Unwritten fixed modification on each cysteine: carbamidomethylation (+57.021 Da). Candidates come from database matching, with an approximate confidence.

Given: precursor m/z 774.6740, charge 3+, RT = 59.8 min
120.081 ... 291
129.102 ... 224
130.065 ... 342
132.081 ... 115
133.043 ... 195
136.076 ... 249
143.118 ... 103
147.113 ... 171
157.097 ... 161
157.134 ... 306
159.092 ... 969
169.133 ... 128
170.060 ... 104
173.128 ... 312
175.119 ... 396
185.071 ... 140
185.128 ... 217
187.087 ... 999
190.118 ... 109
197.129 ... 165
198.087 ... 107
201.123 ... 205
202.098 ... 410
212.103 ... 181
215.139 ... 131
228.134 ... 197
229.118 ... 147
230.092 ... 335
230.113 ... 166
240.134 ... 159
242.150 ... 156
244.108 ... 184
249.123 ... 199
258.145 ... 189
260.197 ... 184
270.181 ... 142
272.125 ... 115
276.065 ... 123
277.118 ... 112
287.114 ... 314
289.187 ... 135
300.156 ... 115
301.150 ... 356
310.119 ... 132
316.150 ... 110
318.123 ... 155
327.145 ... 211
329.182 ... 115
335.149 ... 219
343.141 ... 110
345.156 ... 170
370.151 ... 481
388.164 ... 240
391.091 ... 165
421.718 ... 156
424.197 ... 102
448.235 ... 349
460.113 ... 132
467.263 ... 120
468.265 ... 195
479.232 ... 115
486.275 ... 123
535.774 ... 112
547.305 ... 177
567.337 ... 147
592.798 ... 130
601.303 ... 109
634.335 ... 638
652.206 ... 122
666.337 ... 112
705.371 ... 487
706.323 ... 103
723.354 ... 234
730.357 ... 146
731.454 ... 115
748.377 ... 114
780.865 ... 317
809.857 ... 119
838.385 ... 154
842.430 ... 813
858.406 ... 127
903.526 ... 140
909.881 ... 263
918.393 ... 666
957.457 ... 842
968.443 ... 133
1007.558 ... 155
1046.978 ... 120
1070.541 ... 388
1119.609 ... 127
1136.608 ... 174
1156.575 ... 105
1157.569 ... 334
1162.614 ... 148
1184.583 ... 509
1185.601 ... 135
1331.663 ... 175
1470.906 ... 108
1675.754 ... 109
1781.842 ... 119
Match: (+43.01)-WGTVCDDNFNIDHASVICR
Conf.: 99%
Mods: carbamylation on the N-terminus | Chemical formula: C97H144N30O33S2 | Calculated monoisotopic mass: 2320.9954 Da | Mass error: +2.1 ppm | Matched intensity: 54% | Backbone bonds with an ion: 18 of 18 | Measured neutral mass: 2321.000 Da | Order not shown by the fragments: none
Ion assignments:
y1	175.119
y2	335.149
y3	448.235
y4	547.305
y5	634.335
y6	705.371
y7	842.430
y7++	421.718
y8	957.457
y8++	479.232
y9	1070.541
y9++	535.774
y10	1184.583
y10++	592.798
y11	1331.663
y11++	666.337
y12++	723.354
y13++	780.865
y14	1675.754
y14++	838.385
y15++	918.393
b1	230.092
b2	287.114
b3	388.164
y2-NH3	318.123
y15-NH3++	909.881
b3-H2O	370.151
a1	202.098
int TV-CO	173.128
int TV	201.123
int NI	228.134
int ID	229.118
int GTV-H2O	240.134
int GTV	258.145
int CD	276.065
int CDD	391.091
Imm-F	120.081
Imm-C(cam)	133.043
Imm-W	159.092

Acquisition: The sample was obtained from Homo sapiens. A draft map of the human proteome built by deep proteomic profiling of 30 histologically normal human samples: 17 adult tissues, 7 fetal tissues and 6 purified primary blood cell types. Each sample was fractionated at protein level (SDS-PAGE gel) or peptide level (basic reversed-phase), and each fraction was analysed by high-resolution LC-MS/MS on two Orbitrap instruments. Experimental condition: clinical group: histologically normal; time: adult; material: monocytes; extract: basic reversed-phase peptide fractionation; method: basic reversed-phase fractionation, LTQ Orbitrap Elite; fraction: 12. The peptides come from proteins digested with trypsin. MS2 fragmentation method: HCD.